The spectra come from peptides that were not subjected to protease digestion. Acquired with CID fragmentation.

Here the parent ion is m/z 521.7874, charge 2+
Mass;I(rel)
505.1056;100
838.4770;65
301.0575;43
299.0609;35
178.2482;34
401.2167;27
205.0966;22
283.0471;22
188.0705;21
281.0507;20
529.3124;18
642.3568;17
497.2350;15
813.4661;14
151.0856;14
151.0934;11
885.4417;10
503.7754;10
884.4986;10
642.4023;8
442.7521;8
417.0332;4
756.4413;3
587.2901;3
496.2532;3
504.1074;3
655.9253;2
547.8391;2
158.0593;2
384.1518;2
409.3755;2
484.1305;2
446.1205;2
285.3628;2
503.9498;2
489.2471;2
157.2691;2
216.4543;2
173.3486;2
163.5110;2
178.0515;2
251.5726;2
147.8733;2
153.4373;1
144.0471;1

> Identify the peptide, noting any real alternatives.
ASAGNLKPVW 0.99

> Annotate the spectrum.
| m/z | ion |
|---|---|
| 205.0966 | y1 |
| 401.2167 | y3 |
| 529.3124 | y4 |
| 642.4023 | y5 |
| 756.4413 | y6 |
| 813.4661 | y7 |
| 884.4986 | y8 |
| 442.7521 | y8 2+ |
| 642.3568 | b7 |
| 838.4770 | b9 |
| 384.1518 | b5-NH3 |
| 496.2532 | b6-H2O |
| 497.2350 | b6-NH3 |